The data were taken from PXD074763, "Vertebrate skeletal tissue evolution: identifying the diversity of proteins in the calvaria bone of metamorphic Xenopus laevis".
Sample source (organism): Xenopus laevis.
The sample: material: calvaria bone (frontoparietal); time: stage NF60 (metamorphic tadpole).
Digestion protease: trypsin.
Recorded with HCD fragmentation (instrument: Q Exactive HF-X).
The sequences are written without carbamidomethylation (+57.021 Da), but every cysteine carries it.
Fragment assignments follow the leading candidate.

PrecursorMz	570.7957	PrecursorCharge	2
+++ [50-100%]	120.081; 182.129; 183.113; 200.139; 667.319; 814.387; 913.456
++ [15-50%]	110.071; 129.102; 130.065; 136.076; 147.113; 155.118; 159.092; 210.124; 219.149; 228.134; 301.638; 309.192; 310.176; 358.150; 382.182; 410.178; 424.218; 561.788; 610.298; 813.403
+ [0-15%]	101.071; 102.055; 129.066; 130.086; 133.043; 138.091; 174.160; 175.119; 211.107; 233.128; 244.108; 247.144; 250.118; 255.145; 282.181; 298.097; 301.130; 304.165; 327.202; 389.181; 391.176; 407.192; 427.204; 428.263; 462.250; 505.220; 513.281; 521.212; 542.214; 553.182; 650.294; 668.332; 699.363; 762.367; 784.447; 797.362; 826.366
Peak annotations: y1 at 147.113, y2 at 310.176, y3 at 424.218, y4 at 610.298, y5 at 667.319, y6 at 814.387, y7 at 913.456, b2 at 228.134, b3 at 327.202, y1-18 at 129.102, y1-17 at 130.086, y3-17 at 407.192, y5-17 at 650.294, y6-17 at 797.362, b2-18 at 210.124, b2-17 at 211.107, b3-18 at 309.192, b5-18 at 513.281, b6-18 at 699.363, b7-18 at 813.403, a1 at 101.071, a2 at 200.139, precursor-18^2+ at 561.788, internal VF-28 at 219.149, internal GW at 244.108, internal VF at 247.144, internal WN at 301.130, internal VFG at 304.165, internal GWN at 358.150, internal FGW at 391.176, internal FGWN at 505.220, internal GWNY at 521.212, immonium F at 120.081, immonium Y at 136.076, immonium W at 159.092
Candidate peptides:
1. QVVFGWNYK, confident, 99%
Modified residues: none
Monoisotopic mass: 1139.5764 Da
Precursor mass error: +0.4 ppm
Matched intensity: 68%
Backbone bonds with an ion: 7 of 8
Protein's organism: Xenopus laevis
Observed mass: 1139.577 Da
Order not shown by the fragments: Q1-V2